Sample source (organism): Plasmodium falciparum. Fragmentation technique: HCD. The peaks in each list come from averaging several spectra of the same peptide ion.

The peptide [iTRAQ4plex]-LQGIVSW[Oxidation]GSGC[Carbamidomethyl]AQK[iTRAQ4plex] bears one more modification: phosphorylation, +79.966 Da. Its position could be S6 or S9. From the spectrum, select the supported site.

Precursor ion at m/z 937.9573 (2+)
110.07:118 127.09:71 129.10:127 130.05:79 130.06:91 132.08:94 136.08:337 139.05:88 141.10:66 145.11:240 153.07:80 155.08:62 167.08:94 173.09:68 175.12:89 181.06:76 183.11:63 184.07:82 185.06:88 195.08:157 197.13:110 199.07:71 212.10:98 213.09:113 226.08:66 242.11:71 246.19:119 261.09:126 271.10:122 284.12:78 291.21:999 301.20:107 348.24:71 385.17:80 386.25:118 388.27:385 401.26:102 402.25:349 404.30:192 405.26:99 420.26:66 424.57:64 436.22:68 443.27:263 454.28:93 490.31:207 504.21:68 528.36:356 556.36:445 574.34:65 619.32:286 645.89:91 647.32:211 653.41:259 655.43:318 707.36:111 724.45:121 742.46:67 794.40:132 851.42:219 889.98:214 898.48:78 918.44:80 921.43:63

Result: site S6, [iTRAQ4plex]-LQGIVS[Phospho]W[Oxidation]GSGC[Carbamidomethyl]AQK[iTRAQ4plex]. Fits S6, not S9: y6 at 794.40 and y7 at 851.42.

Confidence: firm
Interpreted peaks: 145.11 = whole tag, 291.21 = y1, 386.25 = b2, 401.26 = y2-18, 402.25 = y2-17, 443.27 = b3, 490.31 = y3, 528.36 = a4, 556.36 = b4, 655.43 = b5, 707.36 = y5, 724.45 = b6-98, 794.40 = y6, 851.42 = y7